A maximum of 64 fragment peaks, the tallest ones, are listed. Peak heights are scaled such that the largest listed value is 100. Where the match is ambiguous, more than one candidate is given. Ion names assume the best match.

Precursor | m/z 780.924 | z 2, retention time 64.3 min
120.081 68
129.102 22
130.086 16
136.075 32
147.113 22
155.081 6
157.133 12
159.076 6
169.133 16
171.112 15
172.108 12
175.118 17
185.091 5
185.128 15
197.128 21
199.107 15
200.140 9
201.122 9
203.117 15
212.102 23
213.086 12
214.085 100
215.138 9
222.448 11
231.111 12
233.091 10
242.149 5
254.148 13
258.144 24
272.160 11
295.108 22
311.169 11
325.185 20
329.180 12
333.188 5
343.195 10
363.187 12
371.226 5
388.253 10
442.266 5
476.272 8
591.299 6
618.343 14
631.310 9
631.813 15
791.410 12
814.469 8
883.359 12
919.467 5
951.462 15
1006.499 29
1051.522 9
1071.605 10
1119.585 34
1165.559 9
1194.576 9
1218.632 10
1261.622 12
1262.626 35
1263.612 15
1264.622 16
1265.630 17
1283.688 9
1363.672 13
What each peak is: {"y10": 1119.585, "y9": 1006.499, "y2-H2O": 258.144, "y1-H2O": 129.102, "y1": 147.113, "b4-H2O": 325.185, "y1-NH3": 130.086, "b2": 185.128, "b3-H2O": 254.148, "int(LSQ)": 329.180, "y3": 363.187, "y7": 791.410, "a2": 157.133, "int(LSQ-H2O)": 311.169, "b3": 272.160, "b4": 343.195, "y4": 476.272, "y5": 591.299, "y8": 919.467, "int(SAVL)": 371.226, "b5": 442.266}
Proposed peptide: LASAVLSQSLDLSEK
Estimated confidence: 99%
Matched intensity: 30% | Observed mass: 1559.833 Da | Order not fixed by the main ion series: L1-A2, S9-L10, S13-E14

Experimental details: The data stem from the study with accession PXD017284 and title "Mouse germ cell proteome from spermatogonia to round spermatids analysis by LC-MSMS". Species of origin: Mus musculus. The sample: material: male germ cells; fraction: fraction 2. Peptides were produced with trypsin as the protease. Measured on Q Exactive HF (HCD).